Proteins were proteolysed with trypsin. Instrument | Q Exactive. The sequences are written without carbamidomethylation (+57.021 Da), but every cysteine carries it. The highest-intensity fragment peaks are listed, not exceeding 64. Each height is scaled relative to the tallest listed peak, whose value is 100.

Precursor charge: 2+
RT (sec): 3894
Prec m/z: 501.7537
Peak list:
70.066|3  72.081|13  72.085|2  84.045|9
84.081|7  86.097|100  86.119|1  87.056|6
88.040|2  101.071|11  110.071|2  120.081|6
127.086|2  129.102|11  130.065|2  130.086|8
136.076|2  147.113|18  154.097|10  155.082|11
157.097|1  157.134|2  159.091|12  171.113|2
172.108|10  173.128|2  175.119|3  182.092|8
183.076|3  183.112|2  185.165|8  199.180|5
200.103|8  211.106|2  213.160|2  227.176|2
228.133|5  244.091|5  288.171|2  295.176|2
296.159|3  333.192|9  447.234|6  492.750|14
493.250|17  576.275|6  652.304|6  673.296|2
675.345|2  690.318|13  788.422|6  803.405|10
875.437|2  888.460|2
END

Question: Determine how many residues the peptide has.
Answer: Number of residues: 8.

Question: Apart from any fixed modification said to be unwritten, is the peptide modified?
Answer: No, none.

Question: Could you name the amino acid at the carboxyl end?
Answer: Residue: lysine (K).

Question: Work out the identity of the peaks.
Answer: y1 (147.113), y2 (333.192), y3 (447.234), y4 (576.275), y5 (690.318), y6 (803.405), b2 (200.103), y1-H2O (129.102), y1-NH3 (130.086), y5-NH3 (673.296), b2-H2O (182.092), b2-NH3 (183.076), b3-H2O (295.176), b3-NH3 (296.159), b6-H2O (652.304), a1 (101.071), a2 (172.108), parent-H2O(2+) (492.750), int. LN (228.133), int. NE (244.091), immonium E-H2O (84.045), immonium K-NH3 (84.081), immonium L/I (86.097), immonium N (87.056), immonium W (159.091), parent-H2O(2+)+i (493.250)

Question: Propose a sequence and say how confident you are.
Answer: QALNENWK
Confidence: almost certain
Runners-up: -

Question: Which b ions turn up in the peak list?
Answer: b2.